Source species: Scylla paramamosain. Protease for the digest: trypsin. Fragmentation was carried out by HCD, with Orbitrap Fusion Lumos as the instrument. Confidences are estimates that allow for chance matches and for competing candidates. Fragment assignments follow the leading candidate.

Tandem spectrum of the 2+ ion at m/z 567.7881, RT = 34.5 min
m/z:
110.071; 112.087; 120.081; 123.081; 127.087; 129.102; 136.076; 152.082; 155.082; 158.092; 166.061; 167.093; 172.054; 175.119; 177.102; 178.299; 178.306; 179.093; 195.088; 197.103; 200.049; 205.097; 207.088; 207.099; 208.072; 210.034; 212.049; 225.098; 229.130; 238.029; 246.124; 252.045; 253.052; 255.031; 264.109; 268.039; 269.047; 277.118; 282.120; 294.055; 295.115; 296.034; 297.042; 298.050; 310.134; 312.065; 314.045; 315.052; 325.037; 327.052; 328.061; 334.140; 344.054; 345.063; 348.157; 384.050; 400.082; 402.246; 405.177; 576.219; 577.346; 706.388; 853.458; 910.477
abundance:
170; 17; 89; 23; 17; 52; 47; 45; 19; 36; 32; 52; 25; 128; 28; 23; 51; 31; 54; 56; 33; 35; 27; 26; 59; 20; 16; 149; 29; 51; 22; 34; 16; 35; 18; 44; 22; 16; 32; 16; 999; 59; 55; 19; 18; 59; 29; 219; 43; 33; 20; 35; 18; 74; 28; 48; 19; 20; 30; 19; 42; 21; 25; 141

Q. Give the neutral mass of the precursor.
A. With 1.00728 as the proton mass, (m/z − 1.00728) × 2 = 1133.562 Da.

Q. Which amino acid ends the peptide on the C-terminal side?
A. That is arginine (R).

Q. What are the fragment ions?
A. y1 at 175.12 | y5 at 577.35 | y6 at 706.39 | y7 at 853.46 | y8 at 910.48 | b2 at 225.10 | b3 at 282.12 | y1-NH3 at 158.09 | y2-NH3 at 229.13 | b2-H2O at 207.09 | b3-H2O at 264.11 | a2 at 197.10 | internal-GFE at 334.14 | internal-FEA at 348.16 | internal-GFEA at 405.18 | H immonium at 110.07 | R-NH3 immonium at 112.09 | F immonium at 120.08

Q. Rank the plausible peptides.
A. SHGFEAFLAR (confidence 99%)

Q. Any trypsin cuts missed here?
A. Missed sites: 0.

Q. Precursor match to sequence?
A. m/z calculated: 567.7882. Resulting error: -0.1 ppm.

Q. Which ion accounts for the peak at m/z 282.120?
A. The peak at m/z 282.120 is assigned to b3, which represents the first 3 residues (SHG), charge 1+.